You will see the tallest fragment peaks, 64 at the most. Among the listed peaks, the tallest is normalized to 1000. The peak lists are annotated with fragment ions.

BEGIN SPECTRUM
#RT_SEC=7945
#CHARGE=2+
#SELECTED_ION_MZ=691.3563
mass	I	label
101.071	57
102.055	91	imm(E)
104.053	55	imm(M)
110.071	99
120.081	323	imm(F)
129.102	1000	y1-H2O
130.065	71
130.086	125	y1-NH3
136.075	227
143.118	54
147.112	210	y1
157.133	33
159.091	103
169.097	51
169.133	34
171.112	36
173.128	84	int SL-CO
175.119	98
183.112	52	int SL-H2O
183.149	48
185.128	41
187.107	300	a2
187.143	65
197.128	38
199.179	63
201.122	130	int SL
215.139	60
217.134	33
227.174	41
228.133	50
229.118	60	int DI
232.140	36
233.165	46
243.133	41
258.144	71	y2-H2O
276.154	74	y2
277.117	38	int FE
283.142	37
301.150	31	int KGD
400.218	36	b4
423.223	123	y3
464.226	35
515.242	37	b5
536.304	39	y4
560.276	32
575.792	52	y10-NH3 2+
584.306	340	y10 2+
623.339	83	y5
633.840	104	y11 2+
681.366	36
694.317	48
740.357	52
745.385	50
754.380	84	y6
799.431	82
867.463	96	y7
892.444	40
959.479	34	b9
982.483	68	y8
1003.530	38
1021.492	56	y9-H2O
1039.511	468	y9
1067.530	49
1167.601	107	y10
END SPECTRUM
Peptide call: DVKGDIMSLFEK (0.99)
Mass error: +1.6 ppm | Matched intensity: 69% | Precursor neutral mass: 1380.698 Da | Stretches of unproven order: none

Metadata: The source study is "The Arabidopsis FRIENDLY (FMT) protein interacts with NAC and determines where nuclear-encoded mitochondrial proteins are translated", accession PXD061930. Derived from Arabidopsis thaliana. Sample details: material: seedlings; time: 8 days growth, 6 h biotin labelling; medium: liquid medium; extract: streptavidin-purified biotinylated proteins, on-bead trypsin digest. The enzyme used for digestion was trypsin. Analysis was carried out on Q Exactive Plus.